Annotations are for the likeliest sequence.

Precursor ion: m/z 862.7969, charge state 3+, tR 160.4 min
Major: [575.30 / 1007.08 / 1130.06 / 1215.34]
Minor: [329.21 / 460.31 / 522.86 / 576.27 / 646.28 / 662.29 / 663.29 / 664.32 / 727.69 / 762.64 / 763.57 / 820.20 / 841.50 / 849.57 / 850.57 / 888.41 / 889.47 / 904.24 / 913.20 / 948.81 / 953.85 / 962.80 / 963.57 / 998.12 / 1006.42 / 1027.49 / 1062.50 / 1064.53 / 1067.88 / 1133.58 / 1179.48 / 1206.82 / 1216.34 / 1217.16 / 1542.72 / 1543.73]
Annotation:
y5: 663.29
y7: 849.57
y9: 1062.50
y10: 1133.58
y14: 1542.72
y18++: 1006.42
y20++: 1130.06
b1: 329.21
b2: 460.31
b3: 575.30
b4: 662.29
b6: 888.41
b11++: 727.69
b13++: 820.20
b15++: 913.20
b18++: 1067.88
b20++: 1206.82
y5-NH3: 646.28
b7-NH3: 1027.49
b16++ or y17++: 962.80
b3 isotope: 576.27
y5 isotope: 664.32
Top hit: [+229.1629]-VMDSPERPVVNANVSVPLMFR
Confidence: 99%
PTMs: a TMT 6/10/11-plex tag on the N-terminus | Error: +1.1 ppm | Source protein: Spindle and centriole-associated protein 1 (SPICE1, Q8N0Z3) | Organism: Homo sapiens | Neutral mass: 2585.369 Da

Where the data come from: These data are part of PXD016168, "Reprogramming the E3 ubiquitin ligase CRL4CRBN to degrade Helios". The origin of the sample is Homo sapiens. Sample conditions: run type: fraction series; strain: Jurkat; material: cells; health: T-cell acute lymphoblastic leukemia cell line; time: 4 hours; tmt channels: vehicle (DMSO) x3, ALV1 1 µM, ALV2 1 µM; fraction: 6. Digestion of the proteins employed trypsin. The instrument in this experiment was Orbitrap Fusion Lumos; ions were fragmented by CID. Fragment tolerance: 0.5 m/z.